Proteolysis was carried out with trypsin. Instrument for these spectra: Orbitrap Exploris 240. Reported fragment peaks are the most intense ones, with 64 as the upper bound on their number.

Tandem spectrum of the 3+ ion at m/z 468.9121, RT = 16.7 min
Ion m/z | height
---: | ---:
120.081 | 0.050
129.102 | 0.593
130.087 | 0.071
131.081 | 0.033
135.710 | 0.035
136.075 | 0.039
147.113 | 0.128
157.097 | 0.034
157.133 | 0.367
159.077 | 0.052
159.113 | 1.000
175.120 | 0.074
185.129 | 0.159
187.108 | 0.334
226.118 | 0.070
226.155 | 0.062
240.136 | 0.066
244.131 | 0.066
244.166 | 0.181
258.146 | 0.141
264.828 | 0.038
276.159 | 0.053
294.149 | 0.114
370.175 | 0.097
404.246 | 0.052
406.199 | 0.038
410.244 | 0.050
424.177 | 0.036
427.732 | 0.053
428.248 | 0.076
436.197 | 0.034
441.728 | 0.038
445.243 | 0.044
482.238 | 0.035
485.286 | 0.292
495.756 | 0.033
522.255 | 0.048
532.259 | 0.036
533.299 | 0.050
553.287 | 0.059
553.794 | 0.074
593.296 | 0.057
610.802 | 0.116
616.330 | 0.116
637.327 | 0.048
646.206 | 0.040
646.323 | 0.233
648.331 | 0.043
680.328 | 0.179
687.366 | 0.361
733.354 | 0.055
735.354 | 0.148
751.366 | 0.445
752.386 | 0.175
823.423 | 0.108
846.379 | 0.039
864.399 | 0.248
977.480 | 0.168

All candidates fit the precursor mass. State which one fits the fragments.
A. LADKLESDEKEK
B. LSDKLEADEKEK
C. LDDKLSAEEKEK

Selected: A, LADKLESDEKEK. Matched fragment ions of the b and y series: 13 for A, 6 for B and 5 for C.

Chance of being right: 0.99
Labelled peaks: [(129.10, "y1-18"), (130.09, "y1-17"), (147.11, "y1"), (157.13, "a2"), (185.13, "b2"), (258.15, "y2-18"), (276.16, "y2"), (404.25, "y3"), (410.24, "b4-18"), (428.25, "b4"), (533.30, "y4"), (553.29, "y9(2+)"), (610.80, "y10(2+)"), (637.33, "y11-18(2+)"), (646.32, "y11(2+)"), (648.33, "y5"), (735.35, "y6"), (846.38, "y7-18"), (864.40, "y7"), (977.48, "y8")]